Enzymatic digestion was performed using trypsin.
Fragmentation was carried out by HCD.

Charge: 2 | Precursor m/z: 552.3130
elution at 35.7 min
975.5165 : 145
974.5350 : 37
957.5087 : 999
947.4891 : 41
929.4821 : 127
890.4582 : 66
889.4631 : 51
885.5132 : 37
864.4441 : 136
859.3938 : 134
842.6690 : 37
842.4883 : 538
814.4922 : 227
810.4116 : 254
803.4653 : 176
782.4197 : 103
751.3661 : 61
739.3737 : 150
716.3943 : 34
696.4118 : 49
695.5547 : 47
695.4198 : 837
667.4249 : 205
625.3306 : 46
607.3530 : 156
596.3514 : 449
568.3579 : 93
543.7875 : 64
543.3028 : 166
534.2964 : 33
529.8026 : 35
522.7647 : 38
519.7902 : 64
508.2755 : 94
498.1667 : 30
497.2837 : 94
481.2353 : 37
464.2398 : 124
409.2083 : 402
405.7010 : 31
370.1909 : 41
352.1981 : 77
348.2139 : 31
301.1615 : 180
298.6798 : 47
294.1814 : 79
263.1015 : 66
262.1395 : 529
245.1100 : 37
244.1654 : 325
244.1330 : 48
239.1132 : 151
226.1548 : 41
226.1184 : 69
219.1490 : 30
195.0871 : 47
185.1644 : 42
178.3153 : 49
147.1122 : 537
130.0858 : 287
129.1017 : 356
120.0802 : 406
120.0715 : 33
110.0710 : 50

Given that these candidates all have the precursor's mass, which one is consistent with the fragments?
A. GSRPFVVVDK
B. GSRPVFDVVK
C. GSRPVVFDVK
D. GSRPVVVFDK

D fits best. Matches (b and y ions) = 6 for A, 6 for B, 9 for C and 13 for D.

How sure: 99%
Marked peaks: Imm-F at 120.0802, y1-H2O at 129.1017, y1-NH3 at 130.0858, y1 at 147.1122, y2-NH3 at 245.1100, y2 at 262.1395, FD internal at 263.1015, b6++ at 298.6798, b3 at 301.1615, b7++ at 348.2139, y3 at 409.2083, b5 at 497.2837, y4 at 508.2755, a6 at 568.3579, b6 at 596.3514, a7 at 667.4249, b7 at 695.4198, y7 at 803.4653, a8 at 814.4922, b8 at 842.4883, b9 at 957.5087